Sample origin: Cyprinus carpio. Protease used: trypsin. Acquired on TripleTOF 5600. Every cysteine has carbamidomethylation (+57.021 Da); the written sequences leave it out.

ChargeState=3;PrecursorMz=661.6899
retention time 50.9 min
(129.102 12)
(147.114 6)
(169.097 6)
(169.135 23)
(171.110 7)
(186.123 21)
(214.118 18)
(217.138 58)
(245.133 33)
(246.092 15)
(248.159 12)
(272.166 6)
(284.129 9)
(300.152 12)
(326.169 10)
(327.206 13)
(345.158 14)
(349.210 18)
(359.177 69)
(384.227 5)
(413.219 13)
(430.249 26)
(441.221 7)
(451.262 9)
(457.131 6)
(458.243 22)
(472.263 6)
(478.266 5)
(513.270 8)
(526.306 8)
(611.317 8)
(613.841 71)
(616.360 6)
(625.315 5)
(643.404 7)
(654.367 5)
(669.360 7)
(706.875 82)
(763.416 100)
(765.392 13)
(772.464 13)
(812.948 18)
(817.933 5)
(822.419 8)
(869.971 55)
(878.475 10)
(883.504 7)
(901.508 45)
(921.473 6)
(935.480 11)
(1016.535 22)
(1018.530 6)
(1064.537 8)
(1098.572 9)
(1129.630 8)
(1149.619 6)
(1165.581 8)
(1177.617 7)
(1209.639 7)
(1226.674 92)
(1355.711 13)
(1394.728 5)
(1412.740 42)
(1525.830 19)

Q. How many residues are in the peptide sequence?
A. A total of 18 residues.

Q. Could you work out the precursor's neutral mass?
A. By the relation M = (m/z − 1.00728) × 3, M is 1982.048 Da.

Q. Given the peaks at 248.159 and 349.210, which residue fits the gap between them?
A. gap=101.051; residue=threonine (T); residue mass=101.048

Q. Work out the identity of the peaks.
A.
* 763.416 = y14^2
* 1226.674 = y11
* 706.875 = y13^2
* 613.841 = y11^2
* 359.177 = b3
* 217.138 = a2
* 869.971 = y16^2
* 901.508 = y8
* 1412.740 = y13
* 245.133 = b2
* 430.249 = a4
* 458.243 = b4
* 1016.535 = y9
* 186.123 = int NV-CO
* 1525.830 = y14
* 349.210 = y3
* 812.948 = y15^2
* 214.118 = int NV
* 246.092 = int MN
* 345.158 = int MNV
* 1355.711 = y12
* 772.464 = y7
* 248.159 = y2
* 129.102 = y1-H2O
* 935.480 = y17^2
* 326.169 = int PID
* 451.262 = y8^2
* 1064.537 = b10-H2O
* 611.317 = b6-NH3
* 1129.630 = y10
* 669.360 = y12-H2O^2
* 1209.639 = y11-NH3
* 883.504 = y8-H2O
* 441.221 = b4-NH3
* 616.360 = y6
* 147.114 = y1
* 1394.728 = y13-H2O
* 817.933 = b15^2
* 384.227 = int NVIG

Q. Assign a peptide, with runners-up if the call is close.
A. IMNVIGEPIDERGPITTK
Conf.: 0.99

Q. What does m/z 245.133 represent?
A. The peak at m/z 245.133 belongs to b2, i.e. the first 2 residues (IM), charge 1+.

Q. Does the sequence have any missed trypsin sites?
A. 1, namely after R12.